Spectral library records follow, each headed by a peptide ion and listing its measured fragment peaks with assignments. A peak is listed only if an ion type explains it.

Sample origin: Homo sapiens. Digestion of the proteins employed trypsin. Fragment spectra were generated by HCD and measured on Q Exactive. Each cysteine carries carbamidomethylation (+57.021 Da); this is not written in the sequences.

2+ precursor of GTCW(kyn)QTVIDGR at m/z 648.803
101.071(3) = immonium Q
131.081(8) = a2
133.043(51) = immonium C(cam)
141.066(7) = b2-H2O
158.092(12) = y1-NH3
159.076(8) = b2
175.119(12) = y1
201.123(4) = int TV
232.140(79) = y2
262.085(4) = int TC
301.096(35) = b3-H2O
319.107(8) = b3
330.140(3) = y3-NH3
347.167(34) = y3
351.112(29) = int CW(kyn)
460.251(42) = y4
479.169(7) = int CW(kyn)Q
491.169(5) = b4-H2O
559.319(38) = y5
560.764(5) = y9-H2O++
619.229(3) = b5-H2O
642.354(3) = y6-H2O
660.366(100) = y6
770.414(13) = y7-H2O
771.399(25) = y7-NH3
788.424(63) = y7
960.487(7) = y8-H2O
961.470(22) = y8-NH3
978.498(53) = y8
1138.529(16) = y9
Confidence in the match: 90%

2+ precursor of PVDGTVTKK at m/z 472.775
101.108(5) = immonium K
129.102(99) = y1-H2O
130.086(29) = y1-NH3
147.112(33) = y1
169.133(100) = a2
197.128(28) = b2
230.150(16) = int TK
274.103(5) = int DGT
275.207(13) = y2
312.155(12) = b3
376.255(12) = y3
452.215(5) = b5-H2O
463.769(7) = prec-H2O++
470.228(5) = b5
475.324(5) = y4
633.391(23) = y6
730.410(9) = y7-H2O
748.418(97) = y7
829.478(4) = y8-H2O
847.487(42) = y8
Confidence in the match: 99%